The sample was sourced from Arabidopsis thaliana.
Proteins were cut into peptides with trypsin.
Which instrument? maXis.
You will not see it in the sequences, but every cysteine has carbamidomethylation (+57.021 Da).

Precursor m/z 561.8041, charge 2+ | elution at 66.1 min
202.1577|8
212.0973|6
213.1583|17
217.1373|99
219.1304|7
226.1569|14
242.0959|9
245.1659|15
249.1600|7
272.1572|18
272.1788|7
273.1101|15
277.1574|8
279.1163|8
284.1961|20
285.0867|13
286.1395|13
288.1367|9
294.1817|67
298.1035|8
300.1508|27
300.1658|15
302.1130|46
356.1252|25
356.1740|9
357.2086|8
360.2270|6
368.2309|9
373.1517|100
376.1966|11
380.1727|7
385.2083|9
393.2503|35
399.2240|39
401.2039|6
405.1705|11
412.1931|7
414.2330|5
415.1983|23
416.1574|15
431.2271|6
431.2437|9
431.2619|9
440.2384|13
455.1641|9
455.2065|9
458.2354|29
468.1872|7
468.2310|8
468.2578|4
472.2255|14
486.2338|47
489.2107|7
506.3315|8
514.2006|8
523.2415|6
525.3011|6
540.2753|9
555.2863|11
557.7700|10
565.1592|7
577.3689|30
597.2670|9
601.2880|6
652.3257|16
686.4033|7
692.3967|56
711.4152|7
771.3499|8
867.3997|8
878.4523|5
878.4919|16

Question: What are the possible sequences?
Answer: MLWDALVFK
Chance of being right: 99%
Runners-up: none

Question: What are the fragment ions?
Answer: 217.14 = a2, 277.16 = y2-NH3, 284.20 = internal ALV, 294.18 = y2, 360.23 = internal LVF, 373.15 = internal WDA, 393.25 = y3, 399.22 = internal DALV, 415.20 = internal LWD, 431.23 = y7-NH3 2+, 431.26 = internal ALVF, 486.23 = internal LWDA, 506.33 = y4, 577.37 = y5, 692.40 = y6